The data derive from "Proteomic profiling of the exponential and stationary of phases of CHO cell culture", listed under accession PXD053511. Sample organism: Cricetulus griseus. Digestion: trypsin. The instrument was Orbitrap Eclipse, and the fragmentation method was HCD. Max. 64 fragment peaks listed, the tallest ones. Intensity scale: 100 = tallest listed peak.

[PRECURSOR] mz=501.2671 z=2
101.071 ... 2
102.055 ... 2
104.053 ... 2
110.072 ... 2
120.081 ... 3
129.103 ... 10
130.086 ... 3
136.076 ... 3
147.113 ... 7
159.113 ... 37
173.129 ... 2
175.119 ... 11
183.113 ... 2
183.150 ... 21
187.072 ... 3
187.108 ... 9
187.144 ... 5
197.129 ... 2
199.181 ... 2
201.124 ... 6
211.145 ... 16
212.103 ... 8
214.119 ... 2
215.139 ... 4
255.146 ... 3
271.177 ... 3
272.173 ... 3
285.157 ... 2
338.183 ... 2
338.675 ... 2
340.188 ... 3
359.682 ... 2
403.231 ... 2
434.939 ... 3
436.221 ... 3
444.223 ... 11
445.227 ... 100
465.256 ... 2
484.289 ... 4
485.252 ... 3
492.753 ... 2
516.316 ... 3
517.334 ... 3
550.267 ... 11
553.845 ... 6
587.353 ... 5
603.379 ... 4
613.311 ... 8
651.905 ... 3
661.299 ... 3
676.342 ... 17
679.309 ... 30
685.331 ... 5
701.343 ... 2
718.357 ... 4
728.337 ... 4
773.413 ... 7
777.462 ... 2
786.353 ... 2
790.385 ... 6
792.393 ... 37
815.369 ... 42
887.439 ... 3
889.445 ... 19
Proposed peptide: EVGEALVER
Confidence in the match: 80%
Annotation: 102.055 is a1 | 175.119 is y1 | 201.124 is a2 | 403.231 is y3 | 492.753 is precursor-NH3²⁺ | 516.316 is y4 | 587.353 is y5 | 773.413 is y7
Looks chimeric with: SVSDQFYR [z=2] - 187.108 is b2 | 338.183 is y2 | 485.252 is y3 | 613.311 is y4 | 728.337 is y5 | 815.369 is y6